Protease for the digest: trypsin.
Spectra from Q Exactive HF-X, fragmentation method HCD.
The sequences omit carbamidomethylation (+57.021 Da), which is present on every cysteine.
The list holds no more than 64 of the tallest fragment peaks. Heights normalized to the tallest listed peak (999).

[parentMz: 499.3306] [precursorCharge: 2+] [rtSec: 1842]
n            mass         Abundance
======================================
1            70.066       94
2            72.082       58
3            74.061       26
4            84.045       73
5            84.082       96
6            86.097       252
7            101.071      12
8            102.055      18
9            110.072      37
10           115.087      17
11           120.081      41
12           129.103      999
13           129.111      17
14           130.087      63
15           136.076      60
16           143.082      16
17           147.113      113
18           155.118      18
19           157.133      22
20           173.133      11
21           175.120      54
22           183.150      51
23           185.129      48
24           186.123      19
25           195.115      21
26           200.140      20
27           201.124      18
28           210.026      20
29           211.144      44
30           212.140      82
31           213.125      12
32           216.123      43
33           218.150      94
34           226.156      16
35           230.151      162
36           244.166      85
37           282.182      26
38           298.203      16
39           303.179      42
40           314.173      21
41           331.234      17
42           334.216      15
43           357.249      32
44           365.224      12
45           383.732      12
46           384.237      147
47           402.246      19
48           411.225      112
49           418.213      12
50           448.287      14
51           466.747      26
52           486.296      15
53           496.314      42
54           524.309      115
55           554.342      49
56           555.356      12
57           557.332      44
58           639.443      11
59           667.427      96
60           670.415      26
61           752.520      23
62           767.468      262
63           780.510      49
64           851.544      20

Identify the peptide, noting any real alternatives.
#1 RQVAVLIAK, probability 99%

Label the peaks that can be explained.
| m/z | ion |
|---|---|
| 147.113 | y1 |
| 218.150 | y2 |
| 331.234 | y3 |
| 357.249 | y7^2+ |
| 384.237 | b3 |
| 554.342 | b5 |
| 667.427 | b6 |
| 334.216 | b6^2+ |
| 780.510 | b7 |
| 851.544 | b8 |
| 129.103 | y1-H2O |
| 130.087 | y1-NH3 |
| 200.140 | y2-H2O |
| 201.124 | y2-NH3 |
| 752.520 | a7 |
| 72.082 | Imm-V |
| 84.045 | Imm-Q-NH3 |
| 84.082 | Imm-K-NH3 |
| 86.097 | Imm-L/I |
| 101.071 | Imm-Q |

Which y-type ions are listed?
y1, y2, y3 and y7.

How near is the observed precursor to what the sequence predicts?
That is an error of +2.3 ppm, since the calculated m/z is 499.3295.

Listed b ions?
b3, b5, b6, b7 and b8.

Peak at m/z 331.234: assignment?
m/z 331.234 is y3: the last 3 residues (IAK), charge 1+.